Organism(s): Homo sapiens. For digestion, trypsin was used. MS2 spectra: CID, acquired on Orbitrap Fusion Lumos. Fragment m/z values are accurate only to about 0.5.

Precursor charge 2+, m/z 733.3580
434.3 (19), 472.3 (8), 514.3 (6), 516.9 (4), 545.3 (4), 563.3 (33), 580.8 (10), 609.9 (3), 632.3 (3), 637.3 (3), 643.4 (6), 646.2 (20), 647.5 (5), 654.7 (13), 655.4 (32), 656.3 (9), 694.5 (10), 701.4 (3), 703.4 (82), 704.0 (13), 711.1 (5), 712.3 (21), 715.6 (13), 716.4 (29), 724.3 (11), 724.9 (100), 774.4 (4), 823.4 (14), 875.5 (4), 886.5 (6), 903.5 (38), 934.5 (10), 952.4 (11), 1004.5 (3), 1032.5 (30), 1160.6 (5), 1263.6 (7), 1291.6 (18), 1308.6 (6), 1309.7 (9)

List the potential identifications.
[TMT6plex]-QREMEEQMR [99%]

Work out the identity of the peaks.
y3+ (434.3); b2+ (514.3); b6++ (516.9); y4-H2O+ (545.3); y4+ (563.3); b7++ (580.8); b3+ (643.4); precursor-H2O++ (724.3); b4+ (774.4); y6+ (823.4); a5+ (875.5); b5-NH3+ (886.5); b5+ (903.5); y7-H2O+ (934.5); y7+ (952.4); a6+ (1004.5); b6+ (1032.5); b7+ (1160.6); a8+ (1263.6); b8+ (1291.6)

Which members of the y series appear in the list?
y3, y4, y6 and y7.

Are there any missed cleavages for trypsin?
1, namely after R2.